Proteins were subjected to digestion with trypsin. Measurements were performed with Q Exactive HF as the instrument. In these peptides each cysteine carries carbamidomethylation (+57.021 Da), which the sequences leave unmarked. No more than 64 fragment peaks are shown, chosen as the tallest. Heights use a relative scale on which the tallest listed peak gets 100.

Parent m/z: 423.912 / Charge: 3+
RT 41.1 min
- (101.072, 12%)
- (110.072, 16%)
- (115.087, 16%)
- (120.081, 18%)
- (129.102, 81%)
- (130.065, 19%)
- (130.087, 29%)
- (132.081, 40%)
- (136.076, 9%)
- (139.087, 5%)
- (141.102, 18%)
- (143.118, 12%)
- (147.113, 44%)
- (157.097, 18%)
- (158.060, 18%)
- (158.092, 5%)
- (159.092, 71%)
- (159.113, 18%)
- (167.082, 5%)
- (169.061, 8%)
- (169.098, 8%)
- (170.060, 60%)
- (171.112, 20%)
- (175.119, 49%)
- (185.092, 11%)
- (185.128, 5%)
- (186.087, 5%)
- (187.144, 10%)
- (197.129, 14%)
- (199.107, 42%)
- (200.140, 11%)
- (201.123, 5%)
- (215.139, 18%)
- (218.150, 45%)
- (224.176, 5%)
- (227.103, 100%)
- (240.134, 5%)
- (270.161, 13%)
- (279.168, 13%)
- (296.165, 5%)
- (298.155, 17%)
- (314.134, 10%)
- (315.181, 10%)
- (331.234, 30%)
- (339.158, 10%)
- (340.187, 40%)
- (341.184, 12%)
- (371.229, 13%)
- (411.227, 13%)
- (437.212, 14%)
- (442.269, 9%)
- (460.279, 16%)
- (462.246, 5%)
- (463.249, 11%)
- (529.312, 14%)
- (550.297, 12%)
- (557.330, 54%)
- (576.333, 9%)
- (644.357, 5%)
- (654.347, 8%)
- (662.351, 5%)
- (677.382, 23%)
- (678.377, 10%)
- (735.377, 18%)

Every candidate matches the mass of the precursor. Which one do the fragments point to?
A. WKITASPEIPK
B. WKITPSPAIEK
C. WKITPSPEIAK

Final answer: C, WKITPSPEIAK.

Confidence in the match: confident
Interpreted peaks: 147.11 [y1+], 218.15 [y2+], 331.23 [y3+], 460.28 [y4+], 557.33 [y5+], 279.17 [y5++], 644.36 [y6+], 315.18 [b2+], 158.09 [b2++], 529.31 [b4+], 129.10 [y1-H2O+], 130.09 [y1-NH3+], 200.14 [y2-H2O+], 201.12 [y2-NH3+], 442.27 [y4-H2O+], 270.16 [y5-H2O++], 298.16 [b2-NH3+], 314.13 [int(SPE)], 340.19 [int(PEI)], 159.09 [immonium W]